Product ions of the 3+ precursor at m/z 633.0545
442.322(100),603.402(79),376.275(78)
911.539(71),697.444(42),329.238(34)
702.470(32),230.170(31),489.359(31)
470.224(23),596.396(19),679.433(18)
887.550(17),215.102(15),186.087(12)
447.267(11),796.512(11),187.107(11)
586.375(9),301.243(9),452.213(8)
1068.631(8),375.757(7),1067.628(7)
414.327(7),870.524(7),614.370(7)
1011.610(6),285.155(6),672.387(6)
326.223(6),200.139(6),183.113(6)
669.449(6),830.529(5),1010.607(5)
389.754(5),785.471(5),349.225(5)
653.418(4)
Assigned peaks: 186.087 = internal GQ; 187.107 = internal VD-CO; 215.102 = internal VD; 230.170 = whole tag; 285.155 = internal VGQ; 301.243 = a1; 329.238 = b1; 376.275 = y1; 414.327 = a2; 442.322 = b2; 470.224 = internal PGTVD; 489.359 = y2; 586.375 = y3-NH3; 596.396 = b4; 603.402 = y3; 669.449 = a5; 679.433 = b5-H2O; 697.444 = b5; 702.470 = y4; 796.512 = b6; 830.529 = y5; 870.524 = y6-NH3; 887.550 = y6; 911.539 = b7; 1010.607 = b8; 1011.610 = b8 iso1; 1067.628 = b9; 1068.631 = b9 iso1
Candidate peptides:
  [TMT6plex]-VIPGTVDVGQVNIK[TMT6plex] (prob. 0.99)
Calculated monoisotopic mass: 1896.1450 Da
Precursor mass error: -1.7 ppm
Backbone bonds with an ion: 12 of 13
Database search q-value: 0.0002
Protein match: Muscle-specific protein 300 kDa (Msp300, M9MRD1)

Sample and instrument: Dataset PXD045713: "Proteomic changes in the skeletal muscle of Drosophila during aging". The sample was prepared from Drosophila melanogaster. Recorded for this sample: run type: fraction series; strain: w1118; material: thorax (skeletal muscle), male; mixed conditions: age 1 week and 8 weeks; fraction: 1. The digesting enzyme was trypsin. Acquisition details: instrument Orbitrap Fusion, fragmentation HCD.